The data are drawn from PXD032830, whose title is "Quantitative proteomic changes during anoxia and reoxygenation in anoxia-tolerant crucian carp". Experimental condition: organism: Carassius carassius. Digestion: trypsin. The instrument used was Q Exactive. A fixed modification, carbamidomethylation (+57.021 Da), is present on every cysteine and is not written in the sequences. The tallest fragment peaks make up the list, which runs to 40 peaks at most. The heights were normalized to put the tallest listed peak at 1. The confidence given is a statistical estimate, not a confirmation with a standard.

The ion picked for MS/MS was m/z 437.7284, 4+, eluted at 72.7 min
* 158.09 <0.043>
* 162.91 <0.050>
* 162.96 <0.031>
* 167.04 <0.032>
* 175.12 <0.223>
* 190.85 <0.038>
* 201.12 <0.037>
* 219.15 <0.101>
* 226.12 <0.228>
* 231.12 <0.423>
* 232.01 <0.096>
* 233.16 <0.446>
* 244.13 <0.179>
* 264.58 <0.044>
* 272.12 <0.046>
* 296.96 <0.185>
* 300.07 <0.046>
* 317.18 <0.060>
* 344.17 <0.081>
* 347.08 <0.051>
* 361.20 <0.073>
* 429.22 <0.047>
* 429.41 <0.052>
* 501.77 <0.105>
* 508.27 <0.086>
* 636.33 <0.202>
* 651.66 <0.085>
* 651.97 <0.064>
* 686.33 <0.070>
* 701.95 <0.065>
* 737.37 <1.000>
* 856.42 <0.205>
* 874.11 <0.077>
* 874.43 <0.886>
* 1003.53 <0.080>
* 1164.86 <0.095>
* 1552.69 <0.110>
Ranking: {"VFLDGVDKHTQFWR": "high, 99%"}
Mass error: +0.2 ppm | Backbone bonds with an ion: 7 of 13 | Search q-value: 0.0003 | Order taken from the database: V1-D7
Annotated peaks:
* 158.09 <0.043> y1-NH3
* 162.91 <0.050> ?
* 162.96 <0.031> ?
* 167.04 <0.032> ?
* 175.12 <0.223> y1
* 190.85 <0.038> ?
* 201.12 <0.037> ?
* 219.15 <0.101> a2
* 226.12 <0.228> ?
* 231.12 <0.423> ?
* 232.01 <0.096> ?
* 233.16 <0.446> ?
* 244.13 <0.179> internal-DK
* 264.58 <0.044> ?
* 272.12 <0.046> internal-DGV
* 296.96 <0.185> ?
* 300.07 <0.046> ?
* 317.18 <0.060> ?
* 344.17 <0.081> y2-NH3
* 347.08 <0.051> ?
* 361.20 <0.073> y2
* 429.22 <0.047> ?
* 429.41 <0.052> ?
* 501.77 <0.105> y7^2+
* 508.27 <0.086> y3
* 636.33 <0.202> y4
* 651.66 <0.085> ?
* 651.97 <0.064> ?
* 686.33 <0.070> y11-NH3^2+
* 701.95 <0.065> ?
* 737.37 <1.000> y5
* 856.42 <0.205> y6-H2O
* 874.11 <0.077> ?
* 874.43 <0.886> y6
* 1003.53 <0.080> ?
* 1164.86 <0.095> ?
* 1552.69 <0.110> ?